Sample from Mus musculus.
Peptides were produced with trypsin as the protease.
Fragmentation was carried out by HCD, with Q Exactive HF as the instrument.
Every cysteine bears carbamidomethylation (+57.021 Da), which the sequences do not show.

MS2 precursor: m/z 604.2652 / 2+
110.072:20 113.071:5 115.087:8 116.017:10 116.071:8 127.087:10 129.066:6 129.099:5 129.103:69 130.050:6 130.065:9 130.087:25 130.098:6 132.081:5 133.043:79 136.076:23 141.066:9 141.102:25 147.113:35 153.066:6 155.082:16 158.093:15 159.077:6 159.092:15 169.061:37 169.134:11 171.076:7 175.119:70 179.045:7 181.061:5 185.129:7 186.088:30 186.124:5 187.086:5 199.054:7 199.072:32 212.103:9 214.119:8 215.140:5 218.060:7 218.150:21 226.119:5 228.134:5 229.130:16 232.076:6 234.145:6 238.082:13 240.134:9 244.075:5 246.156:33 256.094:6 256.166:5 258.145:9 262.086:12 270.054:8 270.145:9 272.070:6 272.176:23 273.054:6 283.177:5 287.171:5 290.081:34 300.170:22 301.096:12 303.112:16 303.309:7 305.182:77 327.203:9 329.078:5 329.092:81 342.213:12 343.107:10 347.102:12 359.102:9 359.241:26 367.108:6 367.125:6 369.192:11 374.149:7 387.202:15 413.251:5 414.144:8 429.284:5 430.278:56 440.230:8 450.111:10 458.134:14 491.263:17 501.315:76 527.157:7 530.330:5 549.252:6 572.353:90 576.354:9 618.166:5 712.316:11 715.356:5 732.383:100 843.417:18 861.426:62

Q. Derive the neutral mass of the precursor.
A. Take the m/z, subtract 1.00728, multiply what remains by 2, and you get 1206.516 Da.

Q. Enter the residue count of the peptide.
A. Residue count: 11.

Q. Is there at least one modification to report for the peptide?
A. No.

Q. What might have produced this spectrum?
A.
1. EGCECAAALAR	confident

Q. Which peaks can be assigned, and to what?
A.
immonium C(cam): 133.04
y1-NH3: 158.09
a2: 159.08
b2-H2O: 169.06
y1: 175.12
int AL: 185.13
int AAA: 214.12
int GC: 218.06
y2-NH3: 229.13
int CA: 232.08
y2: 246.16
int AAL: 256.17
int CE-CO: 262.09
int CE-H2O: 272.07
int CE: 290.08
int CAA: 303.11
int AAAL: 327.20
b3-H2O: 329.09
y3-NH3: 342.21
b3: 347.10
y3: 359.24
int CAAA: 374.15
y4-NH3: 413.25
y4: 430.28
int CEC: 450.11
b4-H2O: 458.13
y5: 501.32
y6: 572.35
b5-H2O: 618.17
y7-NH3: 715.36
y7: 732.38
y8-H2O: 843.42
y8: 861.43

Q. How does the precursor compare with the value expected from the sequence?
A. +3.1 ppm, based on a calculated m/z of 604.2633.

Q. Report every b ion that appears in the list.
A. b3.

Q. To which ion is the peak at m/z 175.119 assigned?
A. The ion observed at m/z 175.119 is y1. It represents the last residue (R), charge 1+.